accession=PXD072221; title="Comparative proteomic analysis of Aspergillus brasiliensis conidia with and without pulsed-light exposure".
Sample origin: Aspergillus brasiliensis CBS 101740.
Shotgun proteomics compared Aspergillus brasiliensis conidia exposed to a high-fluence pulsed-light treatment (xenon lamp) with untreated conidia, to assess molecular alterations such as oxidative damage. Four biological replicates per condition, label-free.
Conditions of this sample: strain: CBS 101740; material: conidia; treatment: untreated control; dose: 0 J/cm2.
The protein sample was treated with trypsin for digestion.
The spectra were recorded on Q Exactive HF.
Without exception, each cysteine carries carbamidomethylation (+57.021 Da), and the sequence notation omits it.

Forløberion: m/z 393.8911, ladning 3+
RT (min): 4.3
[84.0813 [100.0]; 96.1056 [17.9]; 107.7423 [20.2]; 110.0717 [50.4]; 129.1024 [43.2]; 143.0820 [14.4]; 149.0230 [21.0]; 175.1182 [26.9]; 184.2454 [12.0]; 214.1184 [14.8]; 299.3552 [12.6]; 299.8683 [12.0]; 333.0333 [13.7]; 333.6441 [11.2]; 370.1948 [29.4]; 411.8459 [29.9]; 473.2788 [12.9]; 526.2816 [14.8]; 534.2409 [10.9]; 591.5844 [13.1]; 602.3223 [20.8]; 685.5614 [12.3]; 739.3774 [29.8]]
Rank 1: KAAAVHENALR (prob. 99%)
Modifications: none
Calculated mass: 1178.6520 Da
Error: -0.5 ppm
Intensity explained: 55%
Cleavages seen: 5 of 10
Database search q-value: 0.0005
From protein: Nephrocystin 3-like N-terminal domain-containing protein (ASPBRDRAFT_211648, A0A1L9U3L0)
Position in protein: 1926-1936
Neutral mass: 1178.651 Da
Residues whose order the peaks leave open: A2-V5, N8-L10
Ions assigned:
- imm. K-NH3, 84.08
- imm. H, 110.07
- y6, 739.38
- y6++, 370.19
- y1, 175.12
- y5, 602.32
- y10++, 526.28
- AAA internal, 214.12
- y4, 473.28